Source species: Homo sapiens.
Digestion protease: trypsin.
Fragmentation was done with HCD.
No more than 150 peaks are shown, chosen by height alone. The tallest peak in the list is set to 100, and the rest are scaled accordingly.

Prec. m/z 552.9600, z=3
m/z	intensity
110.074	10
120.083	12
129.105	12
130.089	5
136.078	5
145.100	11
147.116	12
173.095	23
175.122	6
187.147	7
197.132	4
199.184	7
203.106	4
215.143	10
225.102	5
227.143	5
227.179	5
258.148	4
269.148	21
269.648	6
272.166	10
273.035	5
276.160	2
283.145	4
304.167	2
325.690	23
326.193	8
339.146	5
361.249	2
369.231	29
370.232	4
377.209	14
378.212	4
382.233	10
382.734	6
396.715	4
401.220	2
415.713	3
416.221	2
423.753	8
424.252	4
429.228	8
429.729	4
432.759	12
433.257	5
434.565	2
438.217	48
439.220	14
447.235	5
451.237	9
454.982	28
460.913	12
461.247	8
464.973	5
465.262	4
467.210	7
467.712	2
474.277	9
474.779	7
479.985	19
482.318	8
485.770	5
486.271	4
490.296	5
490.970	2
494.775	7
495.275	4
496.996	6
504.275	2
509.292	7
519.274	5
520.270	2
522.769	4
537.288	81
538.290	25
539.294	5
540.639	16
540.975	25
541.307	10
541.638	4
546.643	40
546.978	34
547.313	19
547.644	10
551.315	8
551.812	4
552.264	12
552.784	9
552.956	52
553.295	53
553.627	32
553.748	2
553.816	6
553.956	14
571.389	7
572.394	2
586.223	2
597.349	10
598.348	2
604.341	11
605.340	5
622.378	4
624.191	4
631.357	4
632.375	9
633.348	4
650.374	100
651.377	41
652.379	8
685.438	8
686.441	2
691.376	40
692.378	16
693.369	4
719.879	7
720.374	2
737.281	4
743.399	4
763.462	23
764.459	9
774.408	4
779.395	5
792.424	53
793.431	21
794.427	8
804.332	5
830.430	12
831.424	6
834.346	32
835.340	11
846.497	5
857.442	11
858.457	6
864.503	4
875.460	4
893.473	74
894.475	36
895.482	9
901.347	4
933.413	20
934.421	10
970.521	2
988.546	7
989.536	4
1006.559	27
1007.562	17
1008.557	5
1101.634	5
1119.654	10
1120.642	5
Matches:
1. HSNVVILTTSNITEK isolated at M+1 | probable
Elemental formula: C71H122N20O25
Theoretical neutral mass: 1654.8890 Da
Intensity explained: 61%
Neutral mass: 1655.858 Da (M+1 peak)
Order taken from the database: H1-S2
Peak annotations:
Imm-H: 110.074
y1-18: 129.105
y1-17: 130.089
y1: 147.116
int LT-28: 187.147
int LT-18: 197.132
int IL-28: 199.184
int TT: 203.106
int LT: 215.143
b2: 225.102
int IL: 227.179
y2-18: 258.148
b5^2+: 269.148
b5^2+ iso1: 269.648
y2: 276.160
b6^2+: 325.690
b6^2+ iso1: 326.193
b3: 339.146
y3: 377.209
y3 iso1: 378.212
b7^2+: 382.233
b7^2+ iso1: 382.734
y7^2+: 396.715
int TSNI: 416.221
b8-18^2+: 423.753
b8-18^2+ iso1: 424.252
b8^2+: 432.759
b8^2+ iso1: 433.257
b4: 438.217
b4 iso1: 439.220
b9-18^2+: 474.277
b9-18^2+ iso1: 474.779
y4: 490.296
y9-18^2+: 494.775
y9-18^2+ iso1: 495.275
a5: 509.292
b5-18: 519.274
b5: 537.288
b5 iso1: 538.290
b5 iso2: 539.294
p-18^3+: 546.643
p-18^3+ iso1: 546.978
p-18^3+ iso2: 547.313
p-18^3+ iso3: 547.644
y5: 604.341
y5 iso1: 605.340
a6: 622.378
b12-18^2+: 631.357
b6-17: 633.348
b6: 650.374
b6 iso1: 651.377
b6 iso2: 652.379
y6: 691.376
y6 iso1: 692.378
b7: 763.462
b7 iso1: 764.459
y7-18: 774.408
y7: 792.424
y7 iso1: 793.431
y7 iso2: 794.427
b8-18: 846.497
b8: 864.503
y8-18: 875.460
y8: 893.473
y8 iso1: 894.475
y8 iso2: 895.482
y9-18: 988.546
y9-17: 989.536
y9: 1006.559
y9 iso1: 1007.562
y9 iso2: 1008.557
y10-18: 1101.634
y10: 1119.654